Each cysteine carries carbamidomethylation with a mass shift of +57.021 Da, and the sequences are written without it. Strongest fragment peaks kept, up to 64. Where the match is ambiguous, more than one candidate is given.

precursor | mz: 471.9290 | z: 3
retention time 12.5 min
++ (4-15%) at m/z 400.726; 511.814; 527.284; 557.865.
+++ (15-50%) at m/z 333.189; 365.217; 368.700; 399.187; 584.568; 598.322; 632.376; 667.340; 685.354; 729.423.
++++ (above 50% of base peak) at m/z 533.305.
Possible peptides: {"KPTAEASPVK[Lactyl]ASR": "90%"}
Formula: C60H104N18O21
Share of listed intensity explained: 84%
Organism: Homo sapiens
Neutral mass: 1412.765 Da
Stretches of unproven order: K1-E5, A11-R13
Fragment ions:
* 333.189 = y3
* 533.305 = y4
* 632.376 = y5
* 729.423 = y6
* 365.217 = y6^2+
* 527.284 = b5
* 598.322 = b6
* 685.354 = b7
* 667.340 = b7-H2O
* 399.187 = PTAE internal

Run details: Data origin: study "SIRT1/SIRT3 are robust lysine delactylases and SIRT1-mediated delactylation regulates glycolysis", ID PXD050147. Organism of origin: Homo sapiens. The sample: strain: HepG2; material: cells; health: hepatoblastoma; genotype: wild type; extract: lysine lactylation peptide enrichment (pan anti-Kla). The proteins had been digested by trypsin. The fragmentation method was HCD, and the measurements were made on Q Exactive HF.